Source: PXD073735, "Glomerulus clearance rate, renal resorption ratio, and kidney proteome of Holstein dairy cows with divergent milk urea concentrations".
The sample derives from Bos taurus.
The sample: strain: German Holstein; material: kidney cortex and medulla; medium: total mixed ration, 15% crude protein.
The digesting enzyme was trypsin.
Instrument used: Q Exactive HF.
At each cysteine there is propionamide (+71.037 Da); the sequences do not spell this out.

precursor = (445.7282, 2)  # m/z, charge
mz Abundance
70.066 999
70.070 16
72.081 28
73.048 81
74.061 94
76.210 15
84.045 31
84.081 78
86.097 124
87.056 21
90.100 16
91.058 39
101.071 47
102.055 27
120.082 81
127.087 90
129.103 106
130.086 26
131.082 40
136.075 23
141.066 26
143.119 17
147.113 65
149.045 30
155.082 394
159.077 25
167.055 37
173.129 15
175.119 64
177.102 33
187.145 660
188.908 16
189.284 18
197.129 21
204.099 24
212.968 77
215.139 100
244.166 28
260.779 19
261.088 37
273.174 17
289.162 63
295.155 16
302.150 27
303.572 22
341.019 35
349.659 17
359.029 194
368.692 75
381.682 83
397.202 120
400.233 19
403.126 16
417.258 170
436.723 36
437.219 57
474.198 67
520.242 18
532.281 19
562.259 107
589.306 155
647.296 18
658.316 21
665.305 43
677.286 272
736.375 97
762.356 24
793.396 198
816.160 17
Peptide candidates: {"PGFGDNRK": 0.99}
Precursor mass error: +1.4 ppm
Matched intensity: 51%
Bonds covered: 6 of 7
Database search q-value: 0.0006
Protein match: 60 kDa heat shock protein, mitochondrial (HSPD1, P31081)
Protein's organism: Bos taurus
Fragment matches: 70.07 is P immonium | 84.08 is K-17 immonium | 87.06 is N immonium | 120.08 is F immonium | 127.09 is a2 | 129.10 is y1-18 | 130.09 is y1-17 | 147.11 is y1 | 155.08 is b2 | 295.16 is y5(2+) | 302.15 is b3 | 368.69 is y6(2+) | 397.20 is y7(2+) | 400.23 is y3-17 | 417.26 is y3 | 436.72 is parent-18(2+) | 437.22 is parent-17(2+) | 474.20 is b5 | 532.28 is y4 | 589.31 is y5 | 736.38 is y6 | 793.40 is y7